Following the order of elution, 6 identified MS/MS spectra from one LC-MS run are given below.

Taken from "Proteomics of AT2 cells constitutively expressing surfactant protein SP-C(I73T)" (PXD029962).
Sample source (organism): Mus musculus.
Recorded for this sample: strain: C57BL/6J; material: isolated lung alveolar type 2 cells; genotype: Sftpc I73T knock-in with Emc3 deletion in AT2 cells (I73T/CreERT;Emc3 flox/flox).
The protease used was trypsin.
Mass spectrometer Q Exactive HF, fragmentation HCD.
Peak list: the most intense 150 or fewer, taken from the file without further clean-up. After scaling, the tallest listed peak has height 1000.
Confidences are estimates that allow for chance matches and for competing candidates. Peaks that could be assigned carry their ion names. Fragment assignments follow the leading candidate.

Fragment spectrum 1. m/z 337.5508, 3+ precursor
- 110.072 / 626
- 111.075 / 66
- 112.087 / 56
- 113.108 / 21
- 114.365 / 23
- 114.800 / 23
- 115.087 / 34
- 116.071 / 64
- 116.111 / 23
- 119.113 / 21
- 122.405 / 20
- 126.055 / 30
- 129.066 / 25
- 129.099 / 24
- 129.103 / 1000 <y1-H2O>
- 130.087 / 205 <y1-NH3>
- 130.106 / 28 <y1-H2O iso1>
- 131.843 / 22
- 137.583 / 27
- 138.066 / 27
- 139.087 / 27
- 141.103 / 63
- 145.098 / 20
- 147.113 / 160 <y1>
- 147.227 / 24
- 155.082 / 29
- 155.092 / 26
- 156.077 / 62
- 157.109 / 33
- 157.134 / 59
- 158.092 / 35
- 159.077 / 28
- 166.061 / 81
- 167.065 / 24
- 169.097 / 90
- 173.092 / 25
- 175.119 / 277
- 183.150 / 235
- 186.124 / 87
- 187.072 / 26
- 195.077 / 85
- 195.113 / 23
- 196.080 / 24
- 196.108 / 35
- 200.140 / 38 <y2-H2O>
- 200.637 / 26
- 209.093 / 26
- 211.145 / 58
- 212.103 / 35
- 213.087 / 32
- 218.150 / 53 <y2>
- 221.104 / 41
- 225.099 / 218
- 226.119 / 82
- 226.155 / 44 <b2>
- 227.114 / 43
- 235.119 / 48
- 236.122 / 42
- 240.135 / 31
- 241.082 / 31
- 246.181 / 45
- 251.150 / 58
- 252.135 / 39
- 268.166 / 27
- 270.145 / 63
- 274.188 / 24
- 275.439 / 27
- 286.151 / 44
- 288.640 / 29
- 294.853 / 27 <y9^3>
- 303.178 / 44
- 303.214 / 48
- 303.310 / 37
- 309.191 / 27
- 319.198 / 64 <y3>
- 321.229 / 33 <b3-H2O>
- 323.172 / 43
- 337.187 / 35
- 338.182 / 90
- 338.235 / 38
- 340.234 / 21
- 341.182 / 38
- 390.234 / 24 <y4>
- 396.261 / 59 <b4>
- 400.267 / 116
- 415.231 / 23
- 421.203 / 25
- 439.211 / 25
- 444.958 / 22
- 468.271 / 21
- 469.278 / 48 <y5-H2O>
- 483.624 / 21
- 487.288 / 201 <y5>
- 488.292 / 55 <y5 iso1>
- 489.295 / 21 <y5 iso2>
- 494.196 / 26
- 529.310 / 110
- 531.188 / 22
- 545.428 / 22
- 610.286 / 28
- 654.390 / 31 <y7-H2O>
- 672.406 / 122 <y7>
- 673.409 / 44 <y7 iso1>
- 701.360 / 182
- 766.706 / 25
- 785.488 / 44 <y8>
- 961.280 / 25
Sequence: KPIGKPATAK
Confidence in the match: secure

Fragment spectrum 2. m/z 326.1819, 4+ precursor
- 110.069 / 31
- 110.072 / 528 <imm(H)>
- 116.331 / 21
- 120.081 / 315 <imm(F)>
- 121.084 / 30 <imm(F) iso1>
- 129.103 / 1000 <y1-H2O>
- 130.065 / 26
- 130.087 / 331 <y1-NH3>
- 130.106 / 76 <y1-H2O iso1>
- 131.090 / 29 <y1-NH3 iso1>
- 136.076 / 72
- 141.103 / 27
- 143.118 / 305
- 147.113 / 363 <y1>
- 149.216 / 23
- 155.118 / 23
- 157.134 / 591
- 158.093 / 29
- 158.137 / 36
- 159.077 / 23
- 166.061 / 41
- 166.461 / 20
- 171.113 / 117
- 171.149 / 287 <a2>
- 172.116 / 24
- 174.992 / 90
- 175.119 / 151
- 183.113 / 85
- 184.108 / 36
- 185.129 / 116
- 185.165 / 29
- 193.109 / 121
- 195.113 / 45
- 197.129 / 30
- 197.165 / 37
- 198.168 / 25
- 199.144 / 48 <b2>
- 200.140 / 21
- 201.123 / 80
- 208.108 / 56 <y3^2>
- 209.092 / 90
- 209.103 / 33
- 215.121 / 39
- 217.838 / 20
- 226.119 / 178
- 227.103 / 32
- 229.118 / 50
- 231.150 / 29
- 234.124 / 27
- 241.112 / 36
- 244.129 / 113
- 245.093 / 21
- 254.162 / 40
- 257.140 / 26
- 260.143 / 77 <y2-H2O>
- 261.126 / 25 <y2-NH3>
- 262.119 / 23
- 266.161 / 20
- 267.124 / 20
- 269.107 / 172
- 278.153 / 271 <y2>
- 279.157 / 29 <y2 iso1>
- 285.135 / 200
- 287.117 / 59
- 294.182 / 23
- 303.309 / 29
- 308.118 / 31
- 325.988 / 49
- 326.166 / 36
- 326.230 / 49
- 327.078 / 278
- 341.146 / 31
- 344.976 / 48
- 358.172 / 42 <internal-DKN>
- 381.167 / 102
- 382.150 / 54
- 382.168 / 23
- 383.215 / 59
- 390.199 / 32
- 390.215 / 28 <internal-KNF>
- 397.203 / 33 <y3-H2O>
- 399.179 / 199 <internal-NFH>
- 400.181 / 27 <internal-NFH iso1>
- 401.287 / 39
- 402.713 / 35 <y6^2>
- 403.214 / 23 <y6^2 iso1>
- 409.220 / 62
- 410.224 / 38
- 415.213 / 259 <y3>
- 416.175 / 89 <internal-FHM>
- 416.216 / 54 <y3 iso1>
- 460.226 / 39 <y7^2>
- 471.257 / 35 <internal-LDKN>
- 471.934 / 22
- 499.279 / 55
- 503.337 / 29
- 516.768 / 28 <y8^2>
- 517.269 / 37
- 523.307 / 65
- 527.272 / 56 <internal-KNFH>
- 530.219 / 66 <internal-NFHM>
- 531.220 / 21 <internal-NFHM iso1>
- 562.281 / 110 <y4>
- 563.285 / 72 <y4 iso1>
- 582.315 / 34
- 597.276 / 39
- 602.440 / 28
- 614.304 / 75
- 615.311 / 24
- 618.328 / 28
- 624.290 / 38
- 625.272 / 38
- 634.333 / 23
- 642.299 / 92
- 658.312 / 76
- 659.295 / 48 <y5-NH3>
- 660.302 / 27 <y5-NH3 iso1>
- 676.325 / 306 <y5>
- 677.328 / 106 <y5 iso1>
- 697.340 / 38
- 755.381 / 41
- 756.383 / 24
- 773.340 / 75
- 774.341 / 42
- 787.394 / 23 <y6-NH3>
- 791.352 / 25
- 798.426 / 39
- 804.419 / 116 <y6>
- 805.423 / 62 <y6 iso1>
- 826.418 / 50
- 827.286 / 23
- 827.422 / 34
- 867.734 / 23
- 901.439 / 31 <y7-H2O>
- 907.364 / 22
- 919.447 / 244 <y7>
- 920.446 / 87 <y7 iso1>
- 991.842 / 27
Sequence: VVALDKNFHMK
Confidence in the match: secure

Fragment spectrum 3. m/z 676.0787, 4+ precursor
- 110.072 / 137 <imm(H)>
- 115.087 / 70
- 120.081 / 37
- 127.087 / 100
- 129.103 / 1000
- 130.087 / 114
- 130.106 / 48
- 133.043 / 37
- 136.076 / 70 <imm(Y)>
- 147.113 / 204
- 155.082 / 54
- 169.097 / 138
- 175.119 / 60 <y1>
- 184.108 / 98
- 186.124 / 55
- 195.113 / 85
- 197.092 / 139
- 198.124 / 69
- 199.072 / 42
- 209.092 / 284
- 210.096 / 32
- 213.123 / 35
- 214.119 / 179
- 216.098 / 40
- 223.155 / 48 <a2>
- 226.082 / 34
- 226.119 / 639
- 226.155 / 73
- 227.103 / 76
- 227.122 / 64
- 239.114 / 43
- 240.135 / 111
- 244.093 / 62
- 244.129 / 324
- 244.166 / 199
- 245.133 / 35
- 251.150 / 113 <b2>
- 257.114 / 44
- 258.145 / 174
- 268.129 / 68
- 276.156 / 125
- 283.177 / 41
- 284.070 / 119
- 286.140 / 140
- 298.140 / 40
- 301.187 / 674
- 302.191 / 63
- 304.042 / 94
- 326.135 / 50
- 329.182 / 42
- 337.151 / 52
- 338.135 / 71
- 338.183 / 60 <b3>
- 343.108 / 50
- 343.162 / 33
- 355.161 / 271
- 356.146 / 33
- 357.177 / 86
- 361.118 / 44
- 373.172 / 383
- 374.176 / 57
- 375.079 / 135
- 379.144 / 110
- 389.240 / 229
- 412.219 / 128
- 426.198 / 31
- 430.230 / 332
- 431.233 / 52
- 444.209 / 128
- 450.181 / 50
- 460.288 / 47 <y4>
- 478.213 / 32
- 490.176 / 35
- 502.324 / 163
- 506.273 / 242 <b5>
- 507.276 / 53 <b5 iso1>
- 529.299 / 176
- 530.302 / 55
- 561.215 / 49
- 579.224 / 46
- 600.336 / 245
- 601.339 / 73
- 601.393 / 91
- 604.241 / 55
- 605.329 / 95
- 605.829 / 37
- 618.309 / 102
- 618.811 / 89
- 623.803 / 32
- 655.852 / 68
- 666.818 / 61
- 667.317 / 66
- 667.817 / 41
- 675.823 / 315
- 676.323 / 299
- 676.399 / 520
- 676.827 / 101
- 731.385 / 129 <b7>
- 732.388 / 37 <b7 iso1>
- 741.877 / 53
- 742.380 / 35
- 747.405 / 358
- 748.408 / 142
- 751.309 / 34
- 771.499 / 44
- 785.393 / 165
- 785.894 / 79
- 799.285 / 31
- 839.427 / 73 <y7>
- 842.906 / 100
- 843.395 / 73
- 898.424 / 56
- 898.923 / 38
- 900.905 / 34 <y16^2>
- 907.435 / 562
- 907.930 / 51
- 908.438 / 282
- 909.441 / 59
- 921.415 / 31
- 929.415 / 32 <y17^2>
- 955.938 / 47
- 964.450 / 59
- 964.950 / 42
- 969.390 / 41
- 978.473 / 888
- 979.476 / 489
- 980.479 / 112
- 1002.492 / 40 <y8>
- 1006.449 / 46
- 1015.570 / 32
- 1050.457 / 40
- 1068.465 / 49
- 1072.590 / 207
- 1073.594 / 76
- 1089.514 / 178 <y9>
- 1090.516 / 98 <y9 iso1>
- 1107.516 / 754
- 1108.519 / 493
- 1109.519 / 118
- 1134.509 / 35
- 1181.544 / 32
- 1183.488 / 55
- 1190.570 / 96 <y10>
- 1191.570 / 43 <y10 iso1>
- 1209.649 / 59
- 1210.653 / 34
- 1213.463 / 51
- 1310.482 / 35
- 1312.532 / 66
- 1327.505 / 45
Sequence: HLSPAPQLGPSSDSHTSYYSESVVR
Confidence in the match: probable

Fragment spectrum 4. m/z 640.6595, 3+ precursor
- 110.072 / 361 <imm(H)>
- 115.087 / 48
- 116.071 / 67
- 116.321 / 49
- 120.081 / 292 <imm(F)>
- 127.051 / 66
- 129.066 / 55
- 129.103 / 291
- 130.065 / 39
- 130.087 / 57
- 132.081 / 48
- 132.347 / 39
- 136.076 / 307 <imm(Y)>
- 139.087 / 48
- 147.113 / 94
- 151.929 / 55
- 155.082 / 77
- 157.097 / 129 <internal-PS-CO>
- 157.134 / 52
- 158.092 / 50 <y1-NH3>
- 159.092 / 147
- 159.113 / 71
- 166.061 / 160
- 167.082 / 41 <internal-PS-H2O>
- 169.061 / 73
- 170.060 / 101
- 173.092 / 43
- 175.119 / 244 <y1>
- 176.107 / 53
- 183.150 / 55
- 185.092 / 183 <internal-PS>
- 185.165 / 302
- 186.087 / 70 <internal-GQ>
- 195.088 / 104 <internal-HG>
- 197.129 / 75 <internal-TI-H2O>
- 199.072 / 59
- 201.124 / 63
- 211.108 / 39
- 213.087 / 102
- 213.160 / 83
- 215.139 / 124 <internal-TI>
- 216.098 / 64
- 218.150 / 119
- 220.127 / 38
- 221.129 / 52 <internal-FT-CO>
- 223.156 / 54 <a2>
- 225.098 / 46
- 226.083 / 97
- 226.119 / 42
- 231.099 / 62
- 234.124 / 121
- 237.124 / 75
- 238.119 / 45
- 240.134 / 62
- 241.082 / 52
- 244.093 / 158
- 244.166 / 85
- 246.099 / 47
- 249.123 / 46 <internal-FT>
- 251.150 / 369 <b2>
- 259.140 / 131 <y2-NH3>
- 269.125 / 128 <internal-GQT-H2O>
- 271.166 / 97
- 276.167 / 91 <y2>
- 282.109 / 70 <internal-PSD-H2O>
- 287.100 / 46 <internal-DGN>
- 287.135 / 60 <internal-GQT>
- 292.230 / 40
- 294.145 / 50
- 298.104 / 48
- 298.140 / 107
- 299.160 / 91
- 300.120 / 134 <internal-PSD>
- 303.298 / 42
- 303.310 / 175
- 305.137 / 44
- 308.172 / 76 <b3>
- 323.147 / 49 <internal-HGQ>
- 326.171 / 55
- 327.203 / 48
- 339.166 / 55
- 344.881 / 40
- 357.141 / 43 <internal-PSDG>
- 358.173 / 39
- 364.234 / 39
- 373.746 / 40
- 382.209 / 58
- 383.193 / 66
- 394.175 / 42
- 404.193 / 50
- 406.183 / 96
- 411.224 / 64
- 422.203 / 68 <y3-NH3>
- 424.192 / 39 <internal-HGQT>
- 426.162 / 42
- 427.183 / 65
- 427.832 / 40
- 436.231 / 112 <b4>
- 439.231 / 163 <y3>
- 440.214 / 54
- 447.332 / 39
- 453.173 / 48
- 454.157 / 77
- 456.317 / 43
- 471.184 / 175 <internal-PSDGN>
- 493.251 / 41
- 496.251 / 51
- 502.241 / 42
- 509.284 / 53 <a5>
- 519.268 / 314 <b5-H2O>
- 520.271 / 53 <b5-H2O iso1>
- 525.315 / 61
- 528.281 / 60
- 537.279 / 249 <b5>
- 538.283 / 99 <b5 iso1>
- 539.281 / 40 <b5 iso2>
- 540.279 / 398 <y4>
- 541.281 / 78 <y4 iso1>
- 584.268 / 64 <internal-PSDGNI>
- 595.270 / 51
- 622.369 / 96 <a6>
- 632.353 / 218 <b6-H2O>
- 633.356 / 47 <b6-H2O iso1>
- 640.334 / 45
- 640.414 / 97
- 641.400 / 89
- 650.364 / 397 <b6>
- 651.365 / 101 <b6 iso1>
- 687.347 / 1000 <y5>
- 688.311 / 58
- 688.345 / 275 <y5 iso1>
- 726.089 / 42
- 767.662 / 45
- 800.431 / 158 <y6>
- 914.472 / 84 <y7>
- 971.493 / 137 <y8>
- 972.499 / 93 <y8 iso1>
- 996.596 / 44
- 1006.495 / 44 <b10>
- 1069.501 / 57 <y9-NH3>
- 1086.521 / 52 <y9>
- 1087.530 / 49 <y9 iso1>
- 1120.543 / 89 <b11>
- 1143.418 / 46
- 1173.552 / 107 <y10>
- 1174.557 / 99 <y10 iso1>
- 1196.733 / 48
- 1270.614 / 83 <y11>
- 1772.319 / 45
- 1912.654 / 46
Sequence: IHGQTIPSDGNIFTYTR
Confidence in the match: secure

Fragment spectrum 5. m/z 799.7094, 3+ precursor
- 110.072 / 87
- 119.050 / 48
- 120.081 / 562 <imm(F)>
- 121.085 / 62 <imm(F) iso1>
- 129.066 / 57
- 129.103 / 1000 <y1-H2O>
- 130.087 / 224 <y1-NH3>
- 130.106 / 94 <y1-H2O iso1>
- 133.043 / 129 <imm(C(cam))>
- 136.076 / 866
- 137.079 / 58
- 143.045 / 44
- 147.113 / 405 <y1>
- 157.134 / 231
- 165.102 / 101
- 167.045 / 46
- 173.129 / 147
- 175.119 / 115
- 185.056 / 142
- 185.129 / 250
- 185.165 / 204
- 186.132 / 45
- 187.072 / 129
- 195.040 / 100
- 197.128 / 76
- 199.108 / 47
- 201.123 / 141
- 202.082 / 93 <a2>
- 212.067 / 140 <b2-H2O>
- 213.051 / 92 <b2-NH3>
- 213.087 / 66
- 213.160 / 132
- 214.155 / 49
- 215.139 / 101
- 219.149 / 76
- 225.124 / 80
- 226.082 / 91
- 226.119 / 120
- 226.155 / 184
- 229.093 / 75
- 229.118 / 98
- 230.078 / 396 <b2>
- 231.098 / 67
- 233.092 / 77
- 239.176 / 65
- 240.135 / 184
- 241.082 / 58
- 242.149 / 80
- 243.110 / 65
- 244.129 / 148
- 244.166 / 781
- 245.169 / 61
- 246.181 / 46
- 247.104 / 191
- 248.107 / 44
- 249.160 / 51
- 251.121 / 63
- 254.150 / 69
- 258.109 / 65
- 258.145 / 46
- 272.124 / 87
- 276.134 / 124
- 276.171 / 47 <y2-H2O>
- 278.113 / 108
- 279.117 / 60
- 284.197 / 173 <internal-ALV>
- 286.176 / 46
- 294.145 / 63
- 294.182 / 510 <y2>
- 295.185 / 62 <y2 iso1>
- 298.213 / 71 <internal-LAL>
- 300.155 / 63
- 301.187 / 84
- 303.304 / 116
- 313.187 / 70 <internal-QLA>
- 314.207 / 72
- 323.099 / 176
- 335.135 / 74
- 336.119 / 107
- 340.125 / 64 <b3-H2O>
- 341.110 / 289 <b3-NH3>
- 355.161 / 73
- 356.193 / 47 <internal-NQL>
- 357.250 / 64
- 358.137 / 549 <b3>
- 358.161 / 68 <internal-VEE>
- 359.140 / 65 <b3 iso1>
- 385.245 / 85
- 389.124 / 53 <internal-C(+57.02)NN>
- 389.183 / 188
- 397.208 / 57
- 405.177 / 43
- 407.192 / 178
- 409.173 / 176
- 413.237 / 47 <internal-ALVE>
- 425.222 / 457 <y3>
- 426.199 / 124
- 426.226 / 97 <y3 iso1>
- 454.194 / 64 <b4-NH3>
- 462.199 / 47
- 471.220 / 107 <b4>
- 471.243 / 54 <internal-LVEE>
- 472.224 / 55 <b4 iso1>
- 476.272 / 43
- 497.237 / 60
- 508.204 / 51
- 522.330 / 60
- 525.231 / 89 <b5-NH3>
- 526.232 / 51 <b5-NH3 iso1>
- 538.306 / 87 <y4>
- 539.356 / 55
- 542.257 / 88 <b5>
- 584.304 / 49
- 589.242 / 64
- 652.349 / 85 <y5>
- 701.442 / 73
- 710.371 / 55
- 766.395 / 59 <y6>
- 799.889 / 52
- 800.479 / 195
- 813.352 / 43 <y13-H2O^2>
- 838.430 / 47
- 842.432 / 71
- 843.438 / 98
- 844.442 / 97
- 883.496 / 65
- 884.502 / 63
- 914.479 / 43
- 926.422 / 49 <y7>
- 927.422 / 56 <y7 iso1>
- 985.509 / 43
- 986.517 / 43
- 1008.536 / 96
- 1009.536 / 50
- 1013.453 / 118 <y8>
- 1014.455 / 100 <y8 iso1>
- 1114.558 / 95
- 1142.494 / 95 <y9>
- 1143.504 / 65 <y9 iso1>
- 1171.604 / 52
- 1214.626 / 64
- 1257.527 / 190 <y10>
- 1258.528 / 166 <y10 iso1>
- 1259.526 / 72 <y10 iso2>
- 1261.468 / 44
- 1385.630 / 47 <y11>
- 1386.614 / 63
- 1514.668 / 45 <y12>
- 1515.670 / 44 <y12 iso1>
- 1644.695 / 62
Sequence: DNQLALVEEKDESC(+57.02)NNIMFK
Confidence in the match: secure

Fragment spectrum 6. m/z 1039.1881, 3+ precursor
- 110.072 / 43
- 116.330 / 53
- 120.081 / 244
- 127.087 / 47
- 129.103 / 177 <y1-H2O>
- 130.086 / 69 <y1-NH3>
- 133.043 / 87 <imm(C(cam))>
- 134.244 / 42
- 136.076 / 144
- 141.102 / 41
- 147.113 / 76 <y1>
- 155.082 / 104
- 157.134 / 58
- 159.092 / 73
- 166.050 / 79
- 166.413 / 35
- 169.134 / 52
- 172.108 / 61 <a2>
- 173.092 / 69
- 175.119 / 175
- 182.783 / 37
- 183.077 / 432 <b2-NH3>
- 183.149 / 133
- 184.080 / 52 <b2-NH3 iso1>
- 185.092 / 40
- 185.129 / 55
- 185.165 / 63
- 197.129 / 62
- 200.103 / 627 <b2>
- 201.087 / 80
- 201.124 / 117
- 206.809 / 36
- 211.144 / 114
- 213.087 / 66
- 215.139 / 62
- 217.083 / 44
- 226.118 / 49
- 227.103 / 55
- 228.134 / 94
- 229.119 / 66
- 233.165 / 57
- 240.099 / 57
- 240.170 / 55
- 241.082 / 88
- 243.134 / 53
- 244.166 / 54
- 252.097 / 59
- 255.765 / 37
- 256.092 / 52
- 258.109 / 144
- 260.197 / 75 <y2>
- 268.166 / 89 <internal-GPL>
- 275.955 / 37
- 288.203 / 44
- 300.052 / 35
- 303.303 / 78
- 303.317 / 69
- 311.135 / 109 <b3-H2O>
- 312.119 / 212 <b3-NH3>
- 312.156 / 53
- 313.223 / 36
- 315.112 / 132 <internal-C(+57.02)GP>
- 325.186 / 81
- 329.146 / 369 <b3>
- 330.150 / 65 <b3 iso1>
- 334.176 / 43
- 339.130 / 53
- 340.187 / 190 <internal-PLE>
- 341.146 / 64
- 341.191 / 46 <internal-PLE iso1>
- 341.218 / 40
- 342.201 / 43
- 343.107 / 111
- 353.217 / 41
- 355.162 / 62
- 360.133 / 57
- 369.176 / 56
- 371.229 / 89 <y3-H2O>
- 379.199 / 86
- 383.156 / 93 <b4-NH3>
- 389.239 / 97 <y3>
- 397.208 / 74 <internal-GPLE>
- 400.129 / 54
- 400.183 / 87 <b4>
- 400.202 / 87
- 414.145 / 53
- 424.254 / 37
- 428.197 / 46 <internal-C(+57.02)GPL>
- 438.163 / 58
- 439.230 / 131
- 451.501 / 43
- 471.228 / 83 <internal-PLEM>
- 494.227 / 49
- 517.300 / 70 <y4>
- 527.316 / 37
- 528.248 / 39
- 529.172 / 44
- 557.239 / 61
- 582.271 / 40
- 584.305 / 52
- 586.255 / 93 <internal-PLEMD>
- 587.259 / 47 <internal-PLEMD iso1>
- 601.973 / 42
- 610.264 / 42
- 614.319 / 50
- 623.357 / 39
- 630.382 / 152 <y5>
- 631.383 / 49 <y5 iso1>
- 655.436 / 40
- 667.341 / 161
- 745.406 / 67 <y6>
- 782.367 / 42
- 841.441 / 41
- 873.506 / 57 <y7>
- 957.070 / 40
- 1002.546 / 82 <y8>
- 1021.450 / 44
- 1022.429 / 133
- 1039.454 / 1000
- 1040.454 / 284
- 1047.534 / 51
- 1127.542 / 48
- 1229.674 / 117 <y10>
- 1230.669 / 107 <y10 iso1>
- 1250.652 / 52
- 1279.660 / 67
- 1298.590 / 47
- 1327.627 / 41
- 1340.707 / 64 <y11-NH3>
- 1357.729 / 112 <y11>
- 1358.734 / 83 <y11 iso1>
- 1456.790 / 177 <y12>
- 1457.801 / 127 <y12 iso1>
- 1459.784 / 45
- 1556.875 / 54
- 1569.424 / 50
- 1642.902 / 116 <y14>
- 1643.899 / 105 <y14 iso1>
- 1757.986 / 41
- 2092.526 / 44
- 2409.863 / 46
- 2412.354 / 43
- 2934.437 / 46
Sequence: AQEAC(+57.02)GPLEMDSALSVVQNLEKDLQEIK
Confidence in the match: secure